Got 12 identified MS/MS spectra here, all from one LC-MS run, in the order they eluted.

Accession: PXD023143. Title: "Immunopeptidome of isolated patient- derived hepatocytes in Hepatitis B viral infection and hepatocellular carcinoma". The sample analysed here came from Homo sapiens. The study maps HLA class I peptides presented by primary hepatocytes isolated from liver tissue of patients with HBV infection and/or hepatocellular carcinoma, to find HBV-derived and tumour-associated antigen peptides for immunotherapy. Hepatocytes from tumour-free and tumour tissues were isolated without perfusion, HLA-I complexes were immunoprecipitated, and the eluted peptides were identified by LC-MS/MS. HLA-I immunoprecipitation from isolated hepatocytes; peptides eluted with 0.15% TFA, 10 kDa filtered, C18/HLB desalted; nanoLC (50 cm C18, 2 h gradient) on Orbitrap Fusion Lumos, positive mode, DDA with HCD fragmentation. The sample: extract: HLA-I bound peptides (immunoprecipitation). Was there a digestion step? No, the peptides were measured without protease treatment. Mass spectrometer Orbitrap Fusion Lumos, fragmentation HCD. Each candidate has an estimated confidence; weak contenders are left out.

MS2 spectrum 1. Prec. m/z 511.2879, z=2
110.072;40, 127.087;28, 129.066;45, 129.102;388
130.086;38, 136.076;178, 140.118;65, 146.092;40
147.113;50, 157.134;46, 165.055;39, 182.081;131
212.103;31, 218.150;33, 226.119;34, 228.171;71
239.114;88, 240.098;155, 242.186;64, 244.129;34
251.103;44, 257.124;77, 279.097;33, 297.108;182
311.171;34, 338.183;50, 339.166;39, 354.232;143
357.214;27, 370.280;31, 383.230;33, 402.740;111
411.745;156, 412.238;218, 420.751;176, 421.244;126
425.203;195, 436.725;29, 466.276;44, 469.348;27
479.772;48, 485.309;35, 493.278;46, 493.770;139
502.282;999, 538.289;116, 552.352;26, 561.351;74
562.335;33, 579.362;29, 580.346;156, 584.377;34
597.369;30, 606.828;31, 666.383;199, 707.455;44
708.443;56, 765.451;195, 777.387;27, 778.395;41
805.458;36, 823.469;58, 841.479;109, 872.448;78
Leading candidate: QQVKIKDY - secure, 99%
Elemental formula: C46H76N12O14
Taxon: Homo sapiens
Precursor neutral mass: 1020.561 Da
Labelled peaks: 182.081 is y1, 297.108 is y2, 425.203 is y3, 538.289 is y4, 666.383 is y5, 765.451 is y6, 383.230 is y6 2+, 257.124 is b2, 597.369 is b5, 420.751 is b7 2+, 279.097 is y2-H2O, 239.114 is b2-H2O, 240.098 is b2-NH3, 338.183 is b3-H2O, 339.166 is b3-NH3, 466.276 is b4-H2O, 579.362 is b5-H2O, 580.346 is b5-NH3, 707.455 is b6-H2O, 708.443 is b6-NH3, 354.232 is b6-H2O 2+, 823.469 is b7-NH3, 411.745 is b7-H2O 2+, 412.238 is b7-NH3 2+, 502.282 is prec-H2O 2+, 228.171 is internal VK, 242.186 is internal KI, 244.129 is internal KD, 357.214 is internal IKD, 370.280 is internal KIK, 469.348 is internal VKIK, 485.309 is internal KIKD, 136.076 is imm. Y

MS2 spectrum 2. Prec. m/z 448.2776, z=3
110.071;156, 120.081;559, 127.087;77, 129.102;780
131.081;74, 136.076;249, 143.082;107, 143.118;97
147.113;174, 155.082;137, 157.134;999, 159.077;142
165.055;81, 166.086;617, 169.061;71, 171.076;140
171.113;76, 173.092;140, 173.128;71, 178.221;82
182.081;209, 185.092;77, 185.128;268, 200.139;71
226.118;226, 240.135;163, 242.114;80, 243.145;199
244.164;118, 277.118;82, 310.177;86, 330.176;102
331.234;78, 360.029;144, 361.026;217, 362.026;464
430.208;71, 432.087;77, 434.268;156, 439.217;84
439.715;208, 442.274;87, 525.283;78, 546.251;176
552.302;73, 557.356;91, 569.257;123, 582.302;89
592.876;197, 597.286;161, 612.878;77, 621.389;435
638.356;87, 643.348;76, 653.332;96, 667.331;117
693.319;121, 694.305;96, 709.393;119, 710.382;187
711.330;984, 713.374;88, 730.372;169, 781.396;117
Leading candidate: TGASRGIGKAIALK - probable, 90%
Elemental formula: C58H107N19O17
Taxon: Homo sapiens
Precursor neutral mass: 1341.811 Da
Labelled peaks: 147.113 is y1, 331.234 is y3, 557.356 is y11 2+, 592.876 is y12 2+, 621.389 is y13 2+, 159.077 is b2, 643.348 is b7, 129.102 is y1-H2O, 612.878 is y13-NH3 2+, 131.081 is a2, 442.274 is prec-H2O 3+

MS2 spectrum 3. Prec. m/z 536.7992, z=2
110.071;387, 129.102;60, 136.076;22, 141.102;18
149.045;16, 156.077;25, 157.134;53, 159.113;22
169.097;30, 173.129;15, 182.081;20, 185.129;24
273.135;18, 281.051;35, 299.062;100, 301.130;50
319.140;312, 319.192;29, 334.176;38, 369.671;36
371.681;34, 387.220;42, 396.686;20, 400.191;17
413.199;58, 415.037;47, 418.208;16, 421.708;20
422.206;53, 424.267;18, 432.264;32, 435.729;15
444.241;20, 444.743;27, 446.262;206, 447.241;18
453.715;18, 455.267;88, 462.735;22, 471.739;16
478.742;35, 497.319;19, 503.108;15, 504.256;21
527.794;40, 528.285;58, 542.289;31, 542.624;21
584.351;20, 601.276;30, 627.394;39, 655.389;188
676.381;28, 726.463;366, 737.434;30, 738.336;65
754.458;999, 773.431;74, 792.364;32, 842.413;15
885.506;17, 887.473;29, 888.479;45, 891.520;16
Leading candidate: RQIVSAVHY - secure, 99%
Elemental formula: C48H77N15O13
Precursor neutral mass: 1071.584 Da
Labelled peaks: 182.081 is y1, 319.140 is y2, 418.208 is y3, 497.319 is b4, 584.351 is b5, 655.389 is b6, 754.458 is b7, 891.520 is b8, 446.262 is b8 2+, 301.130 is y2-H2O, 319.192 is b6-H2O 2+, 737.434 is b7-NH3, 627.394 is a6, 726.463 is a7, 527.794 is prec-H2O 2+, 528.285 is prec-NH3 2+, 110.071 is imm. H, 136.076 is imm. Y

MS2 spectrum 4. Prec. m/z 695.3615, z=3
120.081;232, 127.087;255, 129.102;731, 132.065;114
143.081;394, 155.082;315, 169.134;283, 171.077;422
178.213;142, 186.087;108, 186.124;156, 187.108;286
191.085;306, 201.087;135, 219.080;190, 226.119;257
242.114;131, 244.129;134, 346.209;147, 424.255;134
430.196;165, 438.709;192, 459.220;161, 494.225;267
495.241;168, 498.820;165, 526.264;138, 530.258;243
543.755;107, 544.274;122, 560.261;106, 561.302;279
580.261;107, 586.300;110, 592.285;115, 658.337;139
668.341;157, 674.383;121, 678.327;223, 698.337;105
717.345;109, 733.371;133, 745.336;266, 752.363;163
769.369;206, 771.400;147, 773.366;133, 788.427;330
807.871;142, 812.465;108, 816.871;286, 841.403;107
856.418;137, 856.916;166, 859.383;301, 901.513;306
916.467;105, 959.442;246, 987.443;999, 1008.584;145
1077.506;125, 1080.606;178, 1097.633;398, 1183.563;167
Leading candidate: SMANRGQNQPVLNITNKQA - secure, 99%
Elemental formula: C85H146N30O29S
Taxon: Homo sapiens
Precursor neutral mass: 2083.063 Da
Labelled peaks: 346.209 is y3, 561.302 is y5, 674.383 is y6, 788.427 is y7, 901.513 is y8, 1097.633 is y10, 219.080 is b2, 560.261 is b5, 745.336 is b7, 859.383 is b8, 430.196 is b8 2+, 987.443 is b9, 494.225 is b9 2+, 1183.563 is b11, 592.285 is b11 2+, 201.087 is y2-NH3, 544.274 is y5-NH3, 771.400 is y7-NH3, 1080.606 is y10-NH3, 191.085 is a2, 717.345 is a7, 959.442 is a9, 424.255 is internal PVLN

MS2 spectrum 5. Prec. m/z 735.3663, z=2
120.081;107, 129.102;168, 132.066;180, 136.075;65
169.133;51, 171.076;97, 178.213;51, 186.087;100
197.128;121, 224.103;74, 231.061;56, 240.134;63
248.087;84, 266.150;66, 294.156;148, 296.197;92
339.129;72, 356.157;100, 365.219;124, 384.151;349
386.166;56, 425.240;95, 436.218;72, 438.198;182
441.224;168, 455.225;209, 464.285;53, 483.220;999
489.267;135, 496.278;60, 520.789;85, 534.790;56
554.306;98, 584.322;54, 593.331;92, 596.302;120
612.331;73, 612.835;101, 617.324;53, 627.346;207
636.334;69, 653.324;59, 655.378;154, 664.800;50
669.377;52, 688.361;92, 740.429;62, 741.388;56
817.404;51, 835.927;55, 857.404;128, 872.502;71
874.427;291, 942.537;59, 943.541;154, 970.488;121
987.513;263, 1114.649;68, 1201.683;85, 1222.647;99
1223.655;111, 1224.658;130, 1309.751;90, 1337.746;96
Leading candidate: (-17.03)-QSANVLGEAQKLND - secure, 99%
Elemental formula: C61H100N18O24
Taxon: Staphylococcus aureus
Precursor neutral mass: 1468.718 Da
Labelled peaks: 248.087 is y2, 489.267 is y4, 617.324 is y5, 688.361 is y6, 817.404 is y7, 874.427 is y8, 987.513 is y9, 636.334 is y12 2+, 384.151 is b4, 483.220 is b5, 596.302 is b6, 653.324 is b7, 1222.647 is b12, 231.061 is y2-NH3, 857.404 is y8-NH3, 970.488 is y9-NH3, 534.790 is y10-H2O 2+, 171.076 is a2, 356.157 is a4, 455.225 is a5, 186.087 is internal AN, 386.166 is internal GEAQ, 1223.655 is b12 M+1, 1224.658 is b12 M+2

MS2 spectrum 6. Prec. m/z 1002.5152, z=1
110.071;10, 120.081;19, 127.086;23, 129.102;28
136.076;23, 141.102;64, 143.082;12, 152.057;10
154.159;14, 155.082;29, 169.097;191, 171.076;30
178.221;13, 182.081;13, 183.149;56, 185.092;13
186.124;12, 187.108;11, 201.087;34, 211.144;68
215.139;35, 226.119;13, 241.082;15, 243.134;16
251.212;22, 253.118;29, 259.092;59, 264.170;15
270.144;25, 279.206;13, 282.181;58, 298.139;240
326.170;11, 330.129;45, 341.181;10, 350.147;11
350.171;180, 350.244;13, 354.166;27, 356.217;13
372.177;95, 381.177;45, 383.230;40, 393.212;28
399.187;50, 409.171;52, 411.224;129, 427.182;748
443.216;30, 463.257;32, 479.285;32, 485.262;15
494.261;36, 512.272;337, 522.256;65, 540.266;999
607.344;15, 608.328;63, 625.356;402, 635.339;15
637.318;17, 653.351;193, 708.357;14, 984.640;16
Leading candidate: IPAEEIPAY - secure, 99%
Elemental formula: C47H71N9O15
Taxon: Homo sapiens
Precursor neutral mass: 1001.508 Da
Labelled peaks: 182.081 is y1, 253.118 is y2, 350.171 is y3, 463.257 is y4, 211.144 is b2, 282.181 is b3, 411.224 is b4, 540.266 is b5, 653.351 is b6, 393.212 is b4-H2O, 522.256 is b5-H2O, 635.339 is b6-H2O, 183.149 is a2, 383.230 is a4, 512.272 is a5, 625.356 is a6, 298.139 is internal PAE, 330.129 is internal AEE, 354.166 is internal EEI-H2O, 372.177 is internal EEI, 427.182 is internal PAEE, 443.216 is internal AEEI, 637.318 is internal PAEEIP, 136.076 is imm. Y

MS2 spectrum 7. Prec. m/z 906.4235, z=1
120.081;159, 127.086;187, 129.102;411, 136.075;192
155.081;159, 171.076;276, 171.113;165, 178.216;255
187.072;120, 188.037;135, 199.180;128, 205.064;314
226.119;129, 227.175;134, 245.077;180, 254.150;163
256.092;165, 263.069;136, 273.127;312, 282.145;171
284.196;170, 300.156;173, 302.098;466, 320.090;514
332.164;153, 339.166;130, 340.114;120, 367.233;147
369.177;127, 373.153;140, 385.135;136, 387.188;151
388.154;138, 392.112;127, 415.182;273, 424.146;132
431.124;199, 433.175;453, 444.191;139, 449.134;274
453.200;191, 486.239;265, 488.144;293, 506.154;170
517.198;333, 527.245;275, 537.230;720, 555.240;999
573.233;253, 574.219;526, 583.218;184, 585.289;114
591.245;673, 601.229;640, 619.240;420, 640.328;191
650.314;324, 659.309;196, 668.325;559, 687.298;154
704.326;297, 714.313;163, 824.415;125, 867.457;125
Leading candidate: GM(+15.99)DEGLLGV - secure, 99%
Elemental formula: C37H63N9O15S
Taxon: Homo sapiens
Precursor neutral mass: 905.416 Da
Labelled peaks: 205.064 is b2, 320.090 is b3, 449.134 is b4, 506.154 is b5, 619.240 is b6, 256.092 is b3-CH4SO, 385.135 is b4-CH4SO, 431.124 is b4-H2O, 488.144 is b5-H2O, 555.240 is b6-CH4SO, 601.229 is b6-H2O, 668.325 is b7-CH4SO, 714.313 is b7-H2O, 591.245 is a6

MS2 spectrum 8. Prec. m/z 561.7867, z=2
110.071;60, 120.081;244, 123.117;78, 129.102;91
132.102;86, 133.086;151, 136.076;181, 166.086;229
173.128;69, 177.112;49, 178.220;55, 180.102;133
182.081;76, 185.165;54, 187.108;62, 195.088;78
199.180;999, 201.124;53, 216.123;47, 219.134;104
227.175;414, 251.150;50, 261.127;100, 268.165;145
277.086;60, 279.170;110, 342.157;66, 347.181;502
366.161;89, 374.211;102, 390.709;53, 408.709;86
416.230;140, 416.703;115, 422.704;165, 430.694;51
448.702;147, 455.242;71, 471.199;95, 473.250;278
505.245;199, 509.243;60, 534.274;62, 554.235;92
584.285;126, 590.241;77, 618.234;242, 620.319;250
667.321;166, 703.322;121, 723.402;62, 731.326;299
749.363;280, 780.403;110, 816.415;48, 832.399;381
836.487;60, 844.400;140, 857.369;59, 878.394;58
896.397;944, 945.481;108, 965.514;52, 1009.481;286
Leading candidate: ILM(+15.99)EFGHLF - secure, 99%
Elemental formula: C54H79N11O13S
Taxon: Homo sapiens
Precursor neutral mass: 1121.559 Da
Labelled peaks: 166.086 is y1, 279.170 is y2, 416.230 is y3, 473.250 is y4, 620.319 is y5, 749.363 is y6, 896.397 is y7, 448.702 is y7 2+, 1009.481 is y8, 505.245 is y8 2+, 227.175 is b2, 374.211 is b3, 844.400 is b7, 422.704 is b7 2+, 455.242 is y4-H2O, 832.399 is y7-CH4SO, 878.394 is y7-H2O, 416.703 is y7-CH4SO 2+, 945.481 is y8-CH4SO, 780.403 is b7-CH4SO, 199.180 is a2, 195.088 is internal GH, 251.150 is internal HL, 261.127 is internal LM(+15.99), 277.086 is internal M(+15.99)E, 342.157 is internal FGH, 471.199 is internal EFGH, 110.071 is imm. H, 120.081 is imm. F

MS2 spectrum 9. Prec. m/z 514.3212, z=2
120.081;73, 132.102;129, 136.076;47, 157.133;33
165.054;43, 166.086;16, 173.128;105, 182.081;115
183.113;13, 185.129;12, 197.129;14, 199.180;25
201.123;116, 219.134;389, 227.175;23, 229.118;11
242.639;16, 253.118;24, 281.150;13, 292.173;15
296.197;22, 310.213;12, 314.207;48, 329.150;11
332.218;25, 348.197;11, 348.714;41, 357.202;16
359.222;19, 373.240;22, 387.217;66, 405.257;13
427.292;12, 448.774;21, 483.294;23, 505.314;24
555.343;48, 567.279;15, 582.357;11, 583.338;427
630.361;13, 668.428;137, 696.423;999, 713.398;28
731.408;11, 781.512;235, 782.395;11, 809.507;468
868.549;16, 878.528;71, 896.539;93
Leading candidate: RMVPVLLSL - secure, 99%
Elemental formula: C47H86N12O11S
Taxon: Homo sapiens
Precursor neutral mass: 1026.628 Da
Labelled peaks: 132.102 is y1, 219.134 is y2, 332.218 is y3, 387.217 is b3, 242.639 is b4 2+, 583.338 is b5, 292.173 is b5 2+, 696.423 is b6, 348.714 is b6 2+, 809.507 is b7, 405.257 is b7 2+, 896.539 is b8, 448.774 is b8 2+, 201.123 is y2-H2O, 314.207 is y3-H2O, 427.292 is y4-H2O, 878.528 is b8-H2O, 359.222 is a3, 555.343 is a5, 668.428 is a6, 781.512 is a7, 868.549 is a8, 505.314 is prec-H2O 2+, 197.129 is internal VP, 199.180 is internal LL-CO, 227.175 is internal LL, 296.197 is internal VPV, 310.213 is internal PVL

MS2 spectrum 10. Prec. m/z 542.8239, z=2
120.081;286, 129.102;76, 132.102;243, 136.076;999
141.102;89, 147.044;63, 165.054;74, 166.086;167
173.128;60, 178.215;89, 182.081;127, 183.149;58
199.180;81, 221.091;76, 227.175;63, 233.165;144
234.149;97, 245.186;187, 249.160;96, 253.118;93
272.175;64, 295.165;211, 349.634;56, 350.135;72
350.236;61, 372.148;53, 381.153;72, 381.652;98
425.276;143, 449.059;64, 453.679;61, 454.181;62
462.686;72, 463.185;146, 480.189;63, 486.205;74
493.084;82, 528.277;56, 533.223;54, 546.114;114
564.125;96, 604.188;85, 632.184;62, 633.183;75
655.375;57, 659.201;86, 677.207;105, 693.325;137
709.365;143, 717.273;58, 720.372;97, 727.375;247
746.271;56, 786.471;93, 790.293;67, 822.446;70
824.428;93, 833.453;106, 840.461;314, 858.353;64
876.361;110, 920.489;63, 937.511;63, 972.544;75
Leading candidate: FLHESLILL - probable, 90%
Elemental formula: C53H85N11O13
Taxon: Homo sapiens
Precursor neutral mass: 1083.633 Da
Labelled peaks: 132.102 is y1, 245.186 is y2, 727.375 is b6, 840.461 is b7, 227.175 is y2-H2O, 709.365 is b6-H2O, 822.446 is b7-H2O, 233.165 is a2, 120.081 is imm. F

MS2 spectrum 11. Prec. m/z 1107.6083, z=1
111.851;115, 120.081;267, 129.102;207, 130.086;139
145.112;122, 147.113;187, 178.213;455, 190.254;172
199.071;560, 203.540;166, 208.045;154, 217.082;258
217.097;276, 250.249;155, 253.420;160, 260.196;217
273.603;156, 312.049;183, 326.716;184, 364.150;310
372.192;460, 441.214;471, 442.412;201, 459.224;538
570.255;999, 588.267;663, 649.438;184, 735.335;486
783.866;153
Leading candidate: (-17.03)-QIFSEFLLK - secure, 99%
Elemental formula: C55H82N10O14
Taxon: Homo sapiens
Precursor neutral mass: 1106.601 Da
Labelled peaks: 147.113 is y1, 260.196 is y2, 372.192 is b3, 459.224 is b4, 588.267 is b5, 735.335 is b6, 129.102 is y1-H2O, 441.214 is b4-H2O, 570.255 is b5-H2O, 199.071 is internal SE-H2O, 217.082 is internal SE, 364.150 is internal FSE, 120.081 is imm. F

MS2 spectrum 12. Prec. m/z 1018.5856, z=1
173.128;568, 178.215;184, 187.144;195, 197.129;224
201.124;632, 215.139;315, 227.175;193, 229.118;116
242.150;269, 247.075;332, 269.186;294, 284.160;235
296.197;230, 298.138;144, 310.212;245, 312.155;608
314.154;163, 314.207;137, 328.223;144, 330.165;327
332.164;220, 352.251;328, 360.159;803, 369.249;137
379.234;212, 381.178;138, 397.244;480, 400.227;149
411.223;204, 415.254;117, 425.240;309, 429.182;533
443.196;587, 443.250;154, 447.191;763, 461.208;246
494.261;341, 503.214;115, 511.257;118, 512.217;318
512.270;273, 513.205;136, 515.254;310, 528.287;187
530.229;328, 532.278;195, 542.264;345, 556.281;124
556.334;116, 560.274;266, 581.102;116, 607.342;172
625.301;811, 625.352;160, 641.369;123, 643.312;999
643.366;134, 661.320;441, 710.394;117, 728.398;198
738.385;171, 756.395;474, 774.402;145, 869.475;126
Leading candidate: SLMDLTLLL - secure, 99%
Elemental formula: C46H83N9O14S
Taxon: Homo sapiens
Precursor neutral mass: 1017.578 Da
Labelled peaks: 201.124 is b2, 332.164 is b3, 447.191 is b4, 560.274 is b5, 661.320 is b6, 774.402 is b7, 227.175 is y2-H2O, 429.182 is b4-H2O, 542.264 is b5-H2O, 643.312 is b6-H2O, 756.395 is b7-H2O, 869.475 is b8-H2O, 173.128 is a2, 532.278 is a5, 310.212 is internal LTL-H2O, 312.155 is internal DLT-H2O, 328.223 is internal LTL, 330.165 is internal DLT, 360.159 is internal LMD, 443.250 is internal DLTL, 461.208 is internal MDLT